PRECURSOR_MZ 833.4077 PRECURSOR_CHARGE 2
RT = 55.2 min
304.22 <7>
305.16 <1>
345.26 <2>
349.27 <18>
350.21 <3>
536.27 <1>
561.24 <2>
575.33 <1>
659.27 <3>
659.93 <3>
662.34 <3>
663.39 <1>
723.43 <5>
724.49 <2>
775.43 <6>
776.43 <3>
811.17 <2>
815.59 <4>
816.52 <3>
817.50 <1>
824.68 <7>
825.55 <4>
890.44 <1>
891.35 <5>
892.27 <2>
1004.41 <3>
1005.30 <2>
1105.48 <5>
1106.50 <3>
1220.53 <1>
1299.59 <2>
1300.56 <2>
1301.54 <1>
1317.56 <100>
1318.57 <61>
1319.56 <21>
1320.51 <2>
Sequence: (cam)-YKPDTNDLSTEAVR (prob. 0.85)
Mods: carbamidomethylation on the N-terminus
Elemental formula: C70H112N20O27
Share of listed intensity explained: 75%
Backbone bonds with an ion: 6 of 13
Precursor neutral mass: 1664.801 Da
Order not shown by the fragments: P3-D4, T5-D7, L8-S9, T10-E11, A12-R14
Assignments:
* 345.26 = y3 +AVR
* 575.33 = y5 +TE
* 775.43 = y7 +LS
* 1105.48 = y10 +TND
* 1317.56 = y12 +PD
* 659.27 = y12²⁺
* 723.43 = y13²⁺ +K
* 349.27 = b2 +(cam)-YK
* 561.24 = b4 +PD
* 891.35 = b7 +TND
* 1299.59 = y12-H2O
* 1300.56 = y12-NH3
* 350.21 = b2 M+1
* 892.27 = b7 M+1
* 1106.50 = y10 M+1
* 1301.54 = y12-NH3 M+1
* 1318.57 = y12 M+1

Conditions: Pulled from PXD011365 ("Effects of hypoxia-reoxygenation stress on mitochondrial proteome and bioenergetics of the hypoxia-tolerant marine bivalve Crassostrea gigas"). This sample is of Magallana gigas origin. Recorded for this sample: material: gill mitochondria; extract: phosphoprotein-enriched mitochondrial proteins. Digestion: trypsin. Fragmentation: CID. Low-resolution MS/MS; allow 0.5 m/z on fragment masses.